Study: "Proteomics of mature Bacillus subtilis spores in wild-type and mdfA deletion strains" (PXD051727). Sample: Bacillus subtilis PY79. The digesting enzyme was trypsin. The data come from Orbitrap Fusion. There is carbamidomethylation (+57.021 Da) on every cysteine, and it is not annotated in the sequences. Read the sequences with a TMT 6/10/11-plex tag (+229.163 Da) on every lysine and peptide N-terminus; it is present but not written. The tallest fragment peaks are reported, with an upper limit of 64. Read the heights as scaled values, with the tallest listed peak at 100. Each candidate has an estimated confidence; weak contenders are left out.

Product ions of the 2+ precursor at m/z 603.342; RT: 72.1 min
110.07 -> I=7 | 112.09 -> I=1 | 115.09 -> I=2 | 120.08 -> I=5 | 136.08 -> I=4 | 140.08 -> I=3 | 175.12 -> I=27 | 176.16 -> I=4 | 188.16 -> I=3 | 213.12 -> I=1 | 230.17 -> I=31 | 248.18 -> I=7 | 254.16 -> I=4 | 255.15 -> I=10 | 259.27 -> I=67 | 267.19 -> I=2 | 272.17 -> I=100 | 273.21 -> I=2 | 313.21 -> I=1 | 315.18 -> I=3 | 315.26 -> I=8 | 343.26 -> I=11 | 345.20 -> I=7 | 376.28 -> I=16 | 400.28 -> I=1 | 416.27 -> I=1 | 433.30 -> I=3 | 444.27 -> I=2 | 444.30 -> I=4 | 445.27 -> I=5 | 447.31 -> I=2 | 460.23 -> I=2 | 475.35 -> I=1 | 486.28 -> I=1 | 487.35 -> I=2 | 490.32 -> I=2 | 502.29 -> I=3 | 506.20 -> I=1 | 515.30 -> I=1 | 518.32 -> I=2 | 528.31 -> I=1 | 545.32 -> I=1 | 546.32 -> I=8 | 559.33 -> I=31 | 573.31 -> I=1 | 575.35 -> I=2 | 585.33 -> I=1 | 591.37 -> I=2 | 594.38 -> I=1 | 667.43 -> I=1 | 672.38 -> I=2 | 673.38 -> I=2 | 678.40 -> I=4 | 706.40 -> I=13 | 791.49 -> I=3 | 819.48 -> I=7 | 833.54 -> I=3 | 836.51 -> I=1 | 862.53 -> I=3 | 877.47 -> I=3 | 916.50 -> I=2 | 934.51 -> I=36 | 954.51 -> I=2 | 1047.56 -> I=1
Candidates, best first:
1) LTDFLDPR | 99%
Elemental formula: C52[13C]4H89N12[15N]O16
Calculated monoisotopic mass: 1204.6655 Da
Share of listed intensity explained: 61%
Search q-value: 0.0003
Neutral mass: 1204.669 Da
Residues the ladder does not order: none
Interpreted peaks: immonium R-NH3 (112.09), immonium F (120.08), y1 (175.12), intact tag (230.17), y2-H2O (254.16), y2-NH3 (255.15), y2 (272.17), y5-H2O^2 (315.18), a1 (315.26), b1 (343.26), b2 (444.30), b3 (559.33), a4 (678.40), b4 (706.40), a5 (791.49), b5 (819.48), b6-H2O (916.50), b6 (934.51)